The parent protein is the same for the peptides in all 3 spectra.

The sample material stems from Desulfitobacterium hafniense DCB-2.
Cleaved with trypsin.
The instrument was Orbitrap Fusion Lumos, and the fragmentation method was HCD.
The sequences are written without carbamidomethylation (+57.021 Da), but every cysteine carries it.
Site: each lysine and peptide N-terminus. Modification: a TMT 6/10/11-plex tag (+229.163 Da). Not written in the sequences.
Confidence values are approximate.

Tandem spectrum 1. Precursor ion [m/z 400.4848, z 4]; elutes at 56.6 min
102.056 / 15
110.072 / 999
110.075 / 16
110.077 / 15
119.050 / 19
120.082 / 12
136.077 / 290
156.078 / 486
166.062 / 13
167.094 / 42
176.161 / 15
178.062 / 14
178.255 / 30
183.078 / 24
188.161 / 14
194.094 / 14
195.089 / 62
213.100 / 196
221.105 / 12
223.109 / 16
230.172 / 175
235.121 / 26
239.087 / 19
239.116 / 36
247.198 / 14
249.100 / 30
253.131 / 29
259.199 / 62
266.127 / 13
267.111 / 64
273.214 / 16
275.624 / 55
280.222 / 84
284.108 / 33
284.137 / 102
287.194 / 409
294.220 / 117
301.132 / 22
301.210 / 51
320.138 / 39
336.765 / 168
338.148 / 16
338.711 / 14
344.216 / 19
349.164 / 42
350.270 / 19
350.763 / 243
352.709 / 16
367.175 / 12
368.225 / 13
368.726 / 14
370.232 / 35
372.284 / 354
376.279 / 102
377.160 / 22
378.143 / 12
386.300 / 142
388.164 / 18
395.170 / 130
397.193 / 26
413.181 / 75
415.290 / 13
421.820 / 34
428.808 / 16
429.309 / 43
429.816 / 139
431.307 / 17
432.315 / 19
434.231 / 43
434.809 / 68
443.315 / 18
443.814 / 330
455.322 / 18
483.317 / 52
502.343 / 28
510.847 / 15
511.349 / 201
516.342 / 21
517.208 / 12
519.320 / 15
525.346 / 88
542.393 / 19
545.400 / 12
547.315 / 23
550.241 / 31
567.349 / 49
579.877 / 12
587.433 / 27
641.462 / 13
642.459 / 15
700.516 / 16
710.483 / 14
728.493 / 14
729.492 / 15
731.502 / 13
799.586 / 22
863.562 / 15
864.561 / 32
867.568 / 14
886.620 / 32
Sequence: KLVSYHEAGH, 0.99
Ion assignments: 102.056: imm. E | 110.072: imm. H | 136.077: imm. Y | 156.078: y1 | 195.089: y2-H2O | 213.100: y2 | 230.172: cleaved tag | 239.116: HE-CO internal | 249.100: HE-H2O internal | 266.127: y3-H2O | 267.111: HE internal | 275.624: y5²⁺ | 284.137: y3 | 294.220: b1²⁺ | 301.132: YH internal | 320.138: HEA-H2O internal | 338.148: HEA internal | 350.763: b2²⁺ | 388.164: SYH internal | 395.170: y4-H2O | 413.181: y4 | 434.809: b4-H2O²⁺ | 443.814: b4²⁺ | 516.342: b5-H2O²⁺ | 517.208: SYHE internal | 525.346: b5²⁺ | 550.241: y5 | 587.433: b1 | 700.516: b2 | 799.586: b3 | 886.620: b4

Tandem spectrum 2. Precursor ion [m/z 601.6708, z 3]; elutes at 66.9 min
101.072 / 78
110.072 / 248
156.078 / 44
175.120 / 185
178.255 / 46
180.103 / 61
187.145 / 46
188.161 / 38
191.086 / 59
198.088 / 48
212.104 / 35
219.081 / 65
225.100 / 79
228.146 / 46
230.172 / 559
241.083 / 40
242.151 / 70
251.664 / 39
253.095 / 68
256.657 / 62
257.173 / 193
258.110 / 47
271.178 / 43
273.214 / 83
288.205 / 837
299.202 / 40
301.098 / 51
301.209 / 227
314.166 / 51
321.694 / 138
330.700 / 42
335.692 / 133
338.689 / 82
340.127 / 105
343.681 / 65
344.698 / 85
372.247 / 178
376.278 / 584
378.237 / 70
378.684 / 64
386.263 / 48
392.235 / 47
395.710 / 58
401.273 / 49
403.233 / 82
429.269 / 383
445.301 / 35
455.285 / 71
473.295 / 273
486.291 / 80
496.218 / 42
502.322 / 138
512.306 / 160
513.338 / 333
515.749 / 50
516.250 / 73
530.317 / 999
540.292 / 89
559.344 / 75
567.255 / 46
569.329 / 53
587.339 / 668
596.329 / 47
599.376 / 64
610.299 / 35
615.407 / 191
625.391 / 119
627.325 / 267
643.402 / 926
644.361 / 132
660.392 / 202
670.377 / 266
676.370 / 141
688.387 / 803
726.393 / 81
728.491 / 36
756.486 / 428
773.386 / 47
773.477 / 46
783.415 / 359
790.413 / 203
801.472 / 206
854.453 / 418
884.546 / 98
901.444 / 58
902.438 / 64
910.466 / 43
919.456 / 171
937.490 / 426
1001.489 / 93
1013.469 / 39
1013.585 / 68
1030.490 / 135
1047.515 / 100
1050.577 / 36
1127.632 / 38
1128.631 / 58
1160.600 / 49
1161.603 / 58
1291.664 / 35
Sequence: AQTIIQENM[+31.9898]HK, 0.90
Ion assignments: 101.072: imm. Q | 110.072: imm. H | 230.172: cleaved tag | 242.151: IQ internal | 257.173: y2²⁺ | 258.110: QE internal | 273.214: a1 | 301.098: M[+31.9898]H internal | 301.209: b1 | 338.689: y3²⁺ | 376.278: y1 | 395.710: y4²⁺ | 401.273: a2 | 429.269: b2 | 502.322: a3 | 512.306: b3-H2O | 513.338: y2 | 515.749: y6-NH3²⁺ | 530.317: b3 | 615.407: a4 | 625.391: b4-H2O | 643.402: b4 | 676.370: y3 | 728.491: a5 | 756.486: b5 | 773.386: y4-NH3 | 790.413: y4 | 884.546: b6 | 901.444: y5-H2O | 919.456: y5 | 1013.585: b7 | 1030.490: y6-NH3 | 1047.515: y6 | 1127.632: b8 | 1160.600: y7 | 1161.603: y7 13C

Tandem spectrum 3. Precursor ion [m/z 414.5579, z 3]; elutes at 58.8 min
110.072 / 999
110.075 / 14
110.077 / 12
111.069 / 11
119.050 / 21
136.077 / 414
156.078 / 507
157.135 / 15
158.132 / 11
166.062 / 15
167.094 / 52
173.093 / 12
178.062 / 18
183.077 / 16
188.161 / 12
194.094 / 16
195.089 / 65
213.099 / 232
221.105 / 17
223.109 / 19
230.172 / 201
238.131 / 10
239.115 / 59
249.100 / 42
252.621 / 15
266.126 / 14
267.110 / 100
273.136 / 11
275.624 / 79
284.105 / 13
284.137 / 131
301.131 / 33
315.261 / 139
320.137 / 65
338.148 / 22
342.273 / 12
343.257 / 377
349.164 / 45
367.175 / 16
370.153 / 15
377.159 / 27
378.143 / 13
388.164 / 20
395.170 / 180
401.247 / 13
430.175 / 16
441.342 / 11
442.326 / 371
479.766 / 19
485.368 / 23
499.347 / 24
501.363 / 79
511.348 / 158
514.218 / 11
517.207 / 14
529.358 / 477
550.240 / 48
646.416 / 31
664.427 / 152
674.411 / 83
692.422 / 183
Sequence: LVSYHEAGH, 0.99
Ion assignments: 110.072: imm. H | 136.077: imm. Y | 156.078: y1 | 195.089: y2-H2O | 213.099: y2 | 230.172: cleaved tag | 239.115: HE-CO internal | 249.100: HE-H2O internal | 266.126: y3-H2O | 267.110: HE internal | 273.136: YH-CO internal | 275.624: y5²⁺ | 284.137: y3 | 301.131: YH internal | 315.261: a1 | 320.137: HEA-H2O internal | 338.148: HEA internal | 343.257: b1 | 370.153: SYH-H2O internal | 388.164: SYH internal | 395.170: y4-H2O | 430.175: YHE internal | 442.326: b2 | 479.766: b6²⁺ | 501.363: a3 | 511.348: b3-H2O | 517.207: SYHE internal | 529.358: b3 | 550.240: y5 | 664.427: a4 | 674.411: b4-H2O | 692.422: b4

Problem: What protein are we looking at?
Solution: ATP-dependent zinc metalloprotease FtsH (ftsH, B8FZD0).

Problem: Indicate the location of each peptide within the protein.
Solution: KLVSYHEAGH (414-423), LVSYHEAGH (415-423), AQTIIQENMHK (563-573).

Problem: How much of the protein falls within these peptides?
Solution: The protein has 657 residues and they cover 21 of them (3%).